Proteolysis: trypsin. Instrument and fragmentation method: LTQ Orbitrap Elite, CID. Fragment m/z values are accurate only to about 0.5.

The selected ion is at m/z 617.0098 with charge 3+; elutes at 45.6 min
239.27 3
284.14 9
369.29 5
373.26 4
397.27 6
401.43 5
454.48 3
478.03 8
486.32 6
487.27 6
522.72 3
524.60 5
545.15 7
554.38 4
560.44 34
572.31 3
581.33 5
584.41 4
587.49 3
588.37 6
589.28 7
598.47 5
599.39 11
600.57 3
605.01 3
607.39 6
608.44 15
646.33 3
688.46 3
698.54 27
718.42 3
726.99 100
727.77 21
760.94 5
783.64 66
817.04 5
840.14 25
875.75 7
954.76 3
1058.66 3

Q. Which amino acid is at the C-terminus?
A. Lysine, i.e. K.

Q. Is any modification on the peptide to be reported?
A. No, none to report.

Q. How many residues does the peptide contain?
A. Residue count: 18.

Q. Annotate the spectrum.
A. 726.99 = y14++ | 783.64 = y15++ | 560.44 = y16+++ | 698.54 = y13++ | 840.14 = y16++ | 599.39 = b6-H2O | 284.14 = b3 | 588.37 = y11++ | 397.27 = b4 | 600.57 = b6-H2O isotope

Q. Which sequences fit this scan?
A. VAILGYGSQGHAHALNLK (99%)

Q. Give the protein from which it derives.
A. Ketol-acid reductoisomerase (NADP(+)) (ilvC, A0A1E7YUT8), residues 19 to 36.

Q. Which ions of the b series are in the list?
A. b3 and b4.